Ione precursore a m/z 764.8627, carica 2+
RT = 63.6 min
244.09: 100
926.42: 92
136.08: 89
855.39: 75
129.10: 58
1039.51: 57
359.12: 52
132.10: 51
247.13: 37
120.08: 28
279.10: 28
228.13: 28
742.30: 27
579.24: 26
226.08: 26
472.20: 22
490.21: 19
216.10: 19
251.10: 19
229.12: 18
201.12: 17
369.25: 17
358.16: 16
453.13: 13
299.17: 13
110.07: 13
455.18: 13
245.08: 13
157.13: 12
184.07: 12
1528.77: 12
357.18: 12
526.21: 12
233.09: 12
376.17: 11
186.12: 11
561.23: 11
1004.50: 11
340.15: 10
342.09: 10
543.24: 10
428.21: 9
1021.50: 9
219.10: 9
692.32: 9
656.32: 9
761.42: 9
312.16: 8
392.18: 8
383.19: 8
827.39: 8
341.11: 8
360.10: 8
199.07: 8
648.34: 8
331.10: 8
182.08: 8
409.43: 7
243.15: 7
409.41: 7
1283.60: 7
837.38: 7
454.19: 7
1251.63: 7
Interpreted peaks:
mz,ion
244.09,NE internal
926.42,b8+
136.08,imm. Y
855.39,b7+
1039.51,b9+
359.12,NED internal
132.10,y1+
247.13,y2+
279.10,b2+
228.13,LN internal
742.30,b6+
579.24,b5+
226.08,NE-H2O internal
472.20,y4-H2O+
490.21,y4+
216.10,NE-CO internal
251.10,a2+
229.12,y2-H2O+
358.16,y3-H2O+
299.17,ALN internal
245.08,ED internal
357.18,LNE internal
376.17,y3+
186.12,GK internal
561.23,b5-H2O+
428.21,ALNE internal
1021.50,b9-H2O+
656.32,y6-H2O+
392.18,DYI internal
827.39,a7+
341.11,NED-H2O internal
837.38,b7-H2O+
Leading candidate: YDGKDYIALNEDL, 50%; alternatively YDGKDYLALNEDL, 50%
Observed mass: 1527.711 Da

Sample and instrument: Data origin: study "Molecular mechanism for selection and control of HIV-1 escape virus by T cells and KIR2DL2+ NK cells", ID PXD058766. Species listed for the study: Homo sapiens and Human immunodeficiency virus 1. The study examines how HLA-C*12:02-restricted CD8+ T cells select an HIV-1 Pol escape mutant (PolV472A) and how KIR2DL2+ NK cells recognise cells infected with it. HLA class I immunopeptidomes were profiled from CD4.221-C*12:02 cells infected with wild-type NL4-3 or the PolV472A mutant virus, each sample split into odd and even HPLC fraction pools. HLA class I-peptide complexes immunoprecipitated with W6/32 from infected cells, acid-eluted, RP-HPLC pre-fractionated into odd/even pools; nanoLC C18 60 min gradient, Q Exactive HF-X DDA, HCD. Recorded for this sample: strain: CD4.221-C*12:02; material: B lymphoblastoid cells; treatment: HIV-1 NL4-3 PolV472A infection; genotype: virus Pol V472A mutant; time: 3 days post infection; extract: HLA class I peptides (W6/32 immunoprecipitation); fraction: odd fraction pool. The workflow contained no protease digestion step.